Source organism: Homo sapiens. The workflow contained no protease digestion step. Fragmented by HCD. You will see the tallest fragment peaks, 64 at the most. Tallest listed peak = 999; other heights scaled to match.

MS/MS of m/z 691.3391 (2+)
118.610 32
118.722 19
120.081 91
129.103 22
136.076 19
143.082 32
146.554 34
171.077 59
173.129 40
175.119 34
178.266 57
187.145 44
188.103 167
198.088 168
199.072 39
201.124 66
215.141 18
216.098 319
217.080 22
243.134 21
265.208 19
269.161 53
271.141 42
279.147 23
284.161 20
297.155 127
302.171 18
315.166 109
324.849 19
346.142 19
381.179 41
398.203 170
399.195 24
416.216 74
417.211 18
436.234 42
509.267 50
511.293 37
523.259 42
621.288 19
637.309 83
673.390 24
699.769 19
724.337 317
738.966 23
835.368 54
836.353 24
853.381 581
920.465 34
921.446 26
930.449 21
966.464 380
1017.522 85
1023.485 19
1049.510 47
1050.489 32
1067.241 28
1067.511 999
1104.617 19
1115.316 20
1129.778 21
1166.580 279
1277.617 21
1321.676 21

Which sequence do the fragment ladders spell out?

The precursor's neutral mass is 1380.664 Da, given m/z 691.3391 and charge 2+.

y-ion series, C-terminus onward, starting at 19.018 (water plus a proton):
y1 175.119: +156.101 = R
y? 436.234: +261.115 = possibly F + N
y? 523.259: +87.025 = S
y? 637.309: +114.050 = N
y? 724.337: +87.028 = S
y? 853.381: +129.044 = E
y? 966.464: +113.083 = L/I
y? 1067.511: +101.047 = T
y? 1166.580: +99.069 = V
The gap from the last y ion to the whole peptide (MH+) is 215.09, which corresponds to possibly N + T, or Q + S

Beginning at a proton (1.007), read the b ions from the N-terminus:
b2 216.098: +215.091 = possibly N + T, or Q + S
b3 315.166: +99.068 = V
b4 416.216: +101.050 = T

What the steps support is <215.091>VTLESNS<261.115>R; they leave the rest open. Any L could be I.

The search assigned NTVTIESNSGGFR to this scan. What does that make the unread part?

The gap of 215.091 is NT, calculated 215.091.
The gap of 261.115 is GGF, calculated 261.111.
Its calculated mass is 1380.663 Da, and the precursor gives 1380.664.

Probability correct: 0.99
Fragment matches:
- y10+, 1067.511
- y8+, 853.381
- y9+, 966.464
- b2+, 216.098
- y7+, 724.337
- y11+, 1166.580
- b4-H2O+, 398.203
- b2-H2O+, 198.088
- a2+, 188.103
- b3-H2O+, 297.155
- b3+, 315.166
- F immonium, 120.081
- y6+, 637.309
- b4+, 416.216
- int. TV, 201.124
- y8-H2O+, 835.368
- y10-H2O+, 1049.510
- int. TI-CO, 187.145
- y5+, 523.259
- y4+, 436.234
- int. TV-CO, 173.129
- b2-NH3+, 199.072
- b5-H2O+, 511.293
- y1+, 175.119
- y10-NH3+, 1050.489
- y8-NH3+, 836.353
- int. ES, 217.080
- int. IE, 243.134
- int. TVT-H2O, 284.161
- int. TVT, 302.171
- int. TI, 215.141